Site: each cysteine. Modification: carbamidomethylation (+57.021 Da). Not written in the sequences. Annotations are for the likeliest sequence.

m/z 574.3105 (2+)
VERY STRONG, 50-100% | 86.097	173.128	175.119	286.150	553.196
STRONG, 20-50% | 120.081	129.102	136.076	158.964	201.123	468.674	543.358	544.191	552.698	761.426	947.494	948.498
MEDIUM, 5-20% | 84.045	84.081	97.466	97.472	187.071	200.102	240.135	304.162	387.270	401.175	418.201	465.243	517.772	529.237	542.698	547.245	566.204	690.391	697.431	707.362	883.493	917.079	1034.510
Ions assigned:
84.045: immonium E-H2O
86.097: immonium L/I
173.128: a2
175.119: y1
187.071: GE internal
201.123: b2
240.135: b3-H2O
387.270: y3
465.243: y9-H2O^2
517.772: y10^2
543.358: y5
690.391: y6
697.431: y7-CH4SO
761.426: y7
883.493: y9-CH4SO
947.494: y9
948.498: y9 M+1
1034.510: y10
Peptide: LSGEAM[Oxidation]GVVLR
Probability correct: 0.99
Theoretical neutral mass: 1146.6067 Da
Precursor mass error: -0.2 ppm
From protein: Low-density lipoprotein receptor-related protein 5 (LRP5, O75197)
Location: 1053-1063
Observed mass: 1146.606 Da

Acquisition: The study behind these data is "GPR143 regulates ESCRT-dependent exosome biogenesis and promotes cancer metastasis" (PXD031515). Sample organism: Homo sapiens. What were the spectra measured on? Q Exactive.